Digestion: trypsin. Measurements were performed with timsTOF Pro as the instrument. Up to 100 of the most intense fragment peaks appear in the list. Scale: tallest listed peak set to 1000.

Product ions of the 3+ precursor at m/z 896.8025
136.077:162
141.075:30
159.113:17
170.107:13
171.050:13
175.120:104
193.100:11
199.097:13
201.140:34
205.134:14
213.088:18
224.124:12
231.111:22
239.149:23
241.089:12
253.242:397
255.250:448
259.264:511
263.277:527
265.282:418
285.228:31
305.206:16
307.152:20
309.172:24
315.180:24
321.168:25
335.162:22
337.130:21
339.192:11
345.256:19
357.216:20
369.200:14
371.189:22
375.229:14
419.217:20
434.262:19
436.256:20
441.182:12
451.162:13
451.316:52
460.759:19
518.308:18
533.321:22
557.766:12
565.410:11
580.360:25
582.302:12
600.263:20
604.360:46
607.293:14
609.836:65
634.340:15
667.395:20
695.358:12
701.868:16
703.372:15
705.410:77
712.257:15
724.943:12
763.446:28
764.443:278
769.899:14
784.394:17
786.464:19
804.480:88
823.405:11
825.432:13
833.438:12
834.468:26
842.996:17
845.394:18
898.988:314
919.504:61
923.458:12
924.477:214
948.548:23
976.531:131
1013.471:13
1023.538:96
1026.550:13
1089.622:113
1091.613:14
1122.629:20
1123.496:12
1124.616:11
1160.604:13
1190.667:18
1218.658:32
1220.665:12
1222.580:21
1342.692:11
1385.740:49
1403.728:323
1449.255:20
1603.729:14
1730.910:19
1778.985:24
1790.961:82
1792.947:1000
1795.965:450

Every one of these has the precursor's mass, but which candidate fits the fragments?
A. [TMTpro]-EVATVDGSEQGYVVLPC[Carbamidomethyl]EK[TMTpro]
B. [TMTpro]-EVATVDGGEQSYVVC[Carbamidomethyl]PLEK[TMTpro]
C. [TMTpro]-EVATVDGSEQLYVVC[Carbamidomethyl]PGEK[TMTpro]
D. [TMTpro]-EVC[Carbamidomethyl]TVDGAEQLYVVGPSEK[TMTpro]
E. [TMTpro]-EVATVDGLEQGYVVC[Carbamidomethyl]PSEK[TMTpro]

Option E.

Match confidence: 99%
Identified fragments: 1403.728 = b11; 764.443 = y4; 924.477 = y5; 136.077 = Y immonium; 976.531 = b7; 1089.622 = b8; 1023.538 = y6; 804.480 = b5; 705.410 = b4; 919.504 = b6; 451.316 = y1; 1385.740 = b11-H2O; 604.360 = b3; 1218.658 = b9; 580.360 = y2; 533.321 = b2; 371.189 = int. LEQ; 667.395 = y3; 1122.629 = y7; 434.262 = b1; 786.464 = b5-H2O; 634.340 = y8-H2O++; 1342.692 = y9